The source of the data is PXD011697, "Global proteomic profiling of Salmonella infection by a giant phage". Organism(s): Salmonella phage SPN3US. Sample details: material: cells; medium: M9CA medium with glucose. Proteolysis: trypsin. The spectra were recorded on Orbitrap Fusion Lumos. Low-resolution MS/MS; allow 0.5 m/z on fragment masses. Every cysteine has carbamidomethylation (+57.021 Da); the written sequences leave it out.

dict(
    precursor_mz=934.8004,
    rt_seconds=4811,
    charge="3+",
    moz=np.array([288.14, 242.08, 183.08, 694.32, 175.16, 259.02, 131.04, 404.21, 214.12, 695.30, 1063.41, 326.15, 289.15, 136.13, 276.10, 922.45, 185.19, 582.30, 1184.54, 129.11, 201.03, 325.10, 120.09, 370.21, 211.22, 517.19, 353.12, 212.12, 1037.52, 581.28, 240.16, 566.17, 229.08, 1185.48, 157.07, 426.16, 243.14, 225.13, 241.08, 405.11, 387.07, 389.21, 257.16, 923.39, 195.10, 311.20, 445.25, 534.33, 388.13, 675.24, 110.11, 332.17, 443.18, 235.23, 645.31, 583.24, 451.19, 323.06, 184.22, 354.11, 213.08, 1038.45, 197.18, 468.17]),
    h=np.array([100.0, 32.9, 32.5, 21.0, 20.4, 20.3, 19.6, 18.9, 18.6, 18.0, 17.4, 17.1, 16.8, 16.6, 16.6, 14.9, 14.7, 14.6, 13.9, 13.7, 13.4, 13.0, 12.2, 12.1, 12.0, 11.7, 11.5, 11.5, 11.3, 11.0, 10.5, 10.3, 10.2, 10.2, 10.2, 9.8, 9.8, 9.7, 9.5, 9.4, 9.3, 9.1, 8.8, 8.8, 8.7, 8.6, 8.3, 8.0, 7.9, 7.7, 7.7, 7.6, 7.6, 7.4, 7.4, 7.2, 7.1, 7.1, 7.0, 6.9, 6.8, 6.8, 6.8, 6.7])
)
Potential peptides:
1. LQM[Oxidation]QQLQQNN[Deamidated]IVYFDLDKYDIR - speculative
2. LQM[Oxidation]QQLQQN[Deamidated]NIVYFDLDKYDIR - speculative
3. LQM[Oxidation]QQLQ[Deamidated]QNNIVYFDLDKYDIR - speculative
4. LQM[Oxidation]QQLQQ[Deamidated]NNIVYFDLDKYDIR - speculative
The fragments leave the site open.
Precursor neutral mass: 2801.379 Da
Labelled peaks, taking the likeliest candidate: {"Imm-F": 120.09, "Imm-Y": 136.13, "y1-H2O": 157.07, "y1": 175.16, "a2": 214.12, "b2-NH3": 225.13, "b2": 242.08, "y2": 288.14, "b5^2": 323.06, "b3": 389.21, "b4": 517.19, "y4": 566.17, "b5": 645.31, "y5": 694.32, "y7": 922.45, "y7 M+1": 923.39, "y8": 1037.52, "y8 M+1": 1038.45, "y9": 1184.54, "y9 M+1": 1185.48}